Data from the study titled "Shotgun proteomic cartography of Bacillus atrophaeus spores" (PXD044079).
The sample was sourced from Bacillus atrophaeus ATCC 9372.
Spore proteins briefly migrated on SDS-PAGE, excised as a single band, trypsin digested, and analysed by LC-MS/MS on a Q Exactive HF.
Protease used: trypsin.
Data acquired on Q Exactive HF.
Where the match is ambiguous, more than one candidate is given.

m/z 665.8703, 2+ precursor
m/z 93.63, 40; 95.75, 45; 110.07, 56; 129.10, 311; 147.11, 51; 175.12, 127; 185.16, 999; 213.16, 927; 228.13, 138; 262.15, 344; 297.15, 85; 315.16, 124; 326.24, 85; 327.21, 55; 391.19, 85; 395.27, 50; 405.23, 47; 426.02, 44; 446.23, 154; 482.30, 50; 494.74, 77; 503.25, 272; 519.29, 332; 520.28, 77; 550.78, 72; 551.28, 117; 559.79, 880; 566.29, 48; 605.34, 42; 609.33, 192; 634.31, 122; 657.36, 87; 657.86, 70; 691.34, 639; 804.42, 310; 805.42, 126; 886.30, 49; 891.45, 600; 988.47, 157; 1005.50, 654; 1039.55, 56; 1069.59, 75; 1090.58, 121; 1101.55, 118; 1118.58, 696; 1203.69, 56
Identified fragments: 175.12 (y(1)) | 262.15 (y(2)) | 391.19 (y(3)) | 519.29 (y(4)) | 634.31 (y(5)) | 691.34 (y(6)) | 804.42 (y(7)) | 891.45 (y(8)) | 446.23 (y(8)²⁺) | 1005.50 (y(9)) | 503.25 (y(9)²⁺) | 1118.58 (y(10)) | 559.79 (y(10)²⁺) | 609.33 (y(11)²⁺) | 213.16 (b(2)) | 326.24 (b(3)) | 1069.59 (b(10)) | 988.47 (y(9)-NH3) | 494.74 (y(9)-NH3²⁺) | 1101.55 (y(10)-NH3) | 550.78 (y(10)-H2O²⁺) | 551.28 (y(10)-NH3²⁺) | 185.16 (a(2)) | 657.36 (precursor-NH3²⁺) | 228.13 (int(LN)) | 297.15 (int(LNS-H2O)) | 315.16 (int(LNS))
Candidates:
1. LVLNSLGDKESR (confidence 99%)
Mods: none
Chemical formula: C56H99N17O20
Precursor mass error: +0.6 ppm
Explained intensity: 86%
Bonds covered: 11 of 11
From protein: Histidine--tRNA ligase (hisS, A0ABM5LZI4)
Location: 162-173